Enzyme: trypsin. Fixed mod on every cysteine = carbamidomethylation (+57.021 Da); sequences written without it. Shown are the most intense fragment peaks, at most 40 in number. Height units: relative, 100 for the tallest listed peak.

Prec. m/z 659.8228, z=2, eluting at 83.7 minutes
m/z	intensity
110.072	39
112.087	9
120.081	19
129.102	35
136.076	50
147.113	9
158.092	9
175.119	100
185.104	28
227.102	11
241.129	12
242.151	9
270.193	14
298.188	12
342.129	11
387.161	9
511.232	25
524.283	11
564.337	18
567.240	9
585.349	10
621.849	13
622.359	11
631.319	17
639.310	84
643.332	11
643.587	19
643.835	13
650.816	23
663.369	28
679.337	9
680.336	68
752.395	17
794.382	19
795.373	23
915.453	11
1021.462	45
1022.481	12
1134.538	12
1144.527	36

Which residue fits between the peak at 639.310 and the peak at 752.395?
Delta = 113.085; match: leucine or isoleucine (L/I) (residue mass 113.084).

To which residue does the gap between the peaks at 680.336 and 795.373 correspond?
Subtraction gives 115.037, which matches the residue mass of aspartate (D) (115.027).

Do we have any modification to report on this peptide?
Yes, as follows: formylation on the N-terminus.

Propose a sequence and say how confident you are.
[Formyl]-RLPEDLYNDR (confidence 85%) or anything else (confidence 15%)

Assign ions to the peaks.
immonium R-17 112.087
immonium Y 136.076
y1-17 158.092
y1 175.119
b1 185.104
int. PE 227.102
a2 270.193
b2 298.188
int. PED 342.129
y3-17 387.161
y8^2 511.232
b4 524.283
b5 639.310
p-18^2 650.816
y5 680.336
b6 752.395
y6 795.373
b7 915.453
y8 1021.462
y9 1134.538
b9 1144.527

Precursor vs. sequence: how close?
Taking 659.8229 as the calculated m/z, the error equals -0.2 ppm.

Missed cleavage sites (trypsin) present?
missed=1; after R1.